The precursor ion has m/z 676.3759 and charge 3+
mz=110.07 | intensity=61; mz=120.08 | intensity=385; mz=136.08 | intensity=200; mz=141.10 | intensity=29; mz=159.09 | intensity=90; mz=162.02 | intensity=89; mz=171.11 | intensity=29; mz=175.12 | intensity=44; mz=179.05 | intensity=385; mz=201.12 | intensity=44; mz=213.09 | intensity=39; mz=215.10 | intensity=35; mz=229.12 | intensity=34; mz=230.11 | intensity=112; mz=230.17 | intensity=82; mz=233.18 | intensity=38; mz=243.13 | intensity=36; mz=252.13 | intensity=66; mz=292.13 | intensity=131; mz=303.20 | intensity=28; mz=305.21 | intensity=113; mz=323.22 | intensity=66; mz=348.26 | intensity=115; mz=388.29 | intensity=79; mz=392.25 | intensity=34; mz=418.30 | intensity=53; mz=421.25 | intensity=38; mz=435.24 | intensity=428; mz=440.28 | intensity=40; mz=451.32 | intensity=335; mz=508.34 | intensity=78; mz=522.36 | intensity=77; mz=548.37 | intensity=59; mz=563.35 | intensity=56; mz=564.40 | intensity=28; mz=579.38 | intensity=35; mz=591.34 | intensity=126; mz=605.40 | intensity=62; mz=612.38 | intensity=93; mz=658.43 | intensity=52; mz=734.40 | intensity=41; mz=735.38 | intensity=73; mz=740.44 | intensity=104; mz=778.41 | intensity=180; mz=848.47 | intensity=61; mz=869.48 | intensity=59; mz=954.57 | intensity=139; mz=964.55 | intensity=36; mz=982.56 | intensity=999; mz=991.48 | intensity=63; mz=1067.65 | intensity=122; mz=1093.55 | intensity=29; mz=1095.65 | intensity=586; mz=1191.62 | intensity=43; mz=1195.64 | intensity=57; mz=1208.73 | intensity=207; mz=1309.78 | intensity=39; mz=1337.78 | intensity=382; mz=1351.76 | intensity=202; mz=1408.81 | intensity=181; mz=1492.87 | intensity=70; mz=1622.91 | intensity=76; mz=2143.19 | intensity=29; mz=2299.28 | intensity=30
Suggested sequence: (tmtpro)-IGHQELILEAVDLLC(cam) 99%
Bonds covered: 12 of 14
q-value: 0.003
Species: Rattus norvegicus
Observed mass: 2026.106 Da
Labelled peaks: b6 at 982.56, b7 at 1095.65, b5++ at 435.24, y1 at 179.05, b9 at 1337.78, b8 at 1208.73, b10 at 1408.81, a6 at 954.57, y2 at 292.13, a7 at 1067.65, cleaved tag at 305.21, b4 at 740.44, b3 at 612.38, b12 at 1622.91, H immonium at 110.07, b5 at 869.48, b1 at 418.30, internal DL-CO at 201.12, a9 at 1309.78, internal EL at 243.13, b6-H2O at 964.55, internal VD at 215.10, internal DL at 229.12, internal AV at 171.11

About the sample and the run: Taxonomy: Rattus norvegicus. Conditions of this sample: material: hippocampus; time: young adult (8 weeks old at start); tmt mix: ethanol gavage and water gavage rats; fraction: 23. Enzyme: trypsin. Tandem mass spectra were obtained on Q Exactive HF.